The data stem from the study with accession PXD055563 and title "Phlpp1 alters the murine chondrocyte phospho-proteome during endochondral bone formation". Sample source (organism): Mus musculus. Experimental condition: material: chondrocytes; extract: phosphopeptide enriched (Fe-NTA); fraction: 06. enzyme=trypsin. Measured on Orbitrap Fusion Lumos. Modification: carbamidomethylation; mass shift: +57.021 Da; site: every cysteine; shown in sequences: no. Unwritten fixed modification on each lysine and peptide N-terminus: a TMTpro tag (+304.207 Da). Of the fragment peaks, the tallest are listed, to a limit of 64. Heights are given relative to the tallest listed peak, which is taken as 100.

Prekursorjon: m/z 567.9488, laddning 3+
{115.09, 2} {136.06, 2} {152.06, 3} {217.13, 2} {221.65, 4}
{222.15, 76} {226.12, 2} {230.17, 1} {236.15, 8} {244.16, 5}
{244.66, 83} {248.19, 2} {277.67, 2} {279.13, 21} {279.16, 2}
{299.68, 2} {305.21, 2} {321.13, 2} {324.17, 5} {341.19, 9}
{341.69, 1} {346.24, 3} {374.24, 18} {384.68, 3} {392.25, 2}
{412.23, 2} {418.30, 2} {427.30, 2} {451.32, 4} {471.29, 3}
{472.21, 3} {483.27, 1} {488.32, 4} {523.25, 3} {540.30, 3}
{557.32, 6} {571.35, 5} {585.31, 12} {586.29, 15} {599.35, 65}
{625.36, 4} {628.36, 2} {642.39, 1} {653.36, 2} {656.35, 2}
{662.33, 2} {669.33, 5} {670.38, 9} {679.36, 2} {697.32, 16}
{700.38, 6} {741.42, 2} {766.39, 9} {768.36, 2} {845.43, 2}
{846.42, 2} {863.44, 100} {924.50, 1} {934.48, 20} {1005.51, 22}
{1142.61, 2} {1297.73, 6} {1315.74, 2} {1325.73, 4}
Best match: S[Phospho]PQAAPSRPFPY
Est. probability: 99%
Mods: phosphorylation on S1
Calculated mass: 1700.8248 Da
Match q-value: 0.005
Order taken from the database: P2-Q3, P9-F10, P11-Y12
Peak identities: 226.12 = int PQ | 279.13 = y2 | 305.21 = whole tag | 341.19 = int PSR | 412.23 = int APSR | 471.29 = b2-H3PO4 | 472.21 = b1 | 523.25 = y4 | 585.31 = int PSRPF | 599.35 = b3-H3PO4 | 662.33 = y5-NH3 | 669.33 = a3 | 670.38 = b4-H3PO4 | 679.36 = y5 | 697.32 = b3 | 741.42 = b5-H3PO4 | 766.39 = y6 | 768.36 = b4 | 845.43 = y7-H2O | 846.42 = y7-NH3 | 863.44 = y7 | 934.48 = y8 | 1005.51 = y9 | 1325.73 = b10-H3PO4